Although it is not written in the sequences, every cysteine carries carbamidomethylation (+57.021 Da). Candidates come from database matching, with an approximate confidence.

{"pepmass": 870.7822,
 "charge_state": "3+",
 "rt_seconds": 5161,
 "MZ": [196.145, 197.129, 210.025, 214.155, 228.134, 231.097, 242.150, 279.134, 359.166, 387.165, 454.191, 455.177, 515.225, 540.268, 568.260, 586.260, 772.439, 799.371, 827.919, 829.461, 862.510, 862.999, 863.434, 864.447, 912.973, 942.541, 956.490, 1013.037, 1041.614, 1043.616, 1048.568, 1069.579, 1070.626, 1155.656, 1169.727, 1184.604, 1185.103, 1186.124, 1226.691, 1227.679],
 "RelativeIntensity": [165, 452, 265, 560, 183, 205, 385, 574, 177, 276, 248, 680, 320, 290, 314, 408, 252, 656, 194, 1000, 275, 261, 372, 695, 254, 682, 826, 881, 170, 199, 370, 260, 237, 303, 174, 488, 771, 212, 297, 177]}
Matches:
1. QIDDILSVASVRPAVLQVECHPY picked at isotope +1 | 0.90
Modifications: only the fixed ones
Calculated mass: 2608.3319 Da
Share of listed intensity explained: 50%
From protein: Aldo-keto reductase family 1 member A1 (AKR1A1, P14550)
Organism: Homo sapiens
Observed mass: 2609.325 Da (M+1 peak)
Assigned peaks: a2 214.155, int QV 228.134, b2 242.150, y2 279.134, b4-H2O 454.191, b4-NH3 455.177, b5-NH3 568.260, y14²⁺ 827.919, y15²⁺ 863.434, p-H2O³⁺ 864.447, y16²⁺ 912.973, y17²⁺ 956.490, y18²⁺ 1013.037, y19²⁺ 1069.579, y21²⁺ 1184.604, y21²⁺+i 1185.103

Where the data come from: The sample originates from Homo sapiens. Sample details: material: lung tissue; clinical group: lung adenocarcinoma tumor; method: nanoLC-MS/MS, Q Exactive Plus, data-dependent, label-free. These are HCD spectra.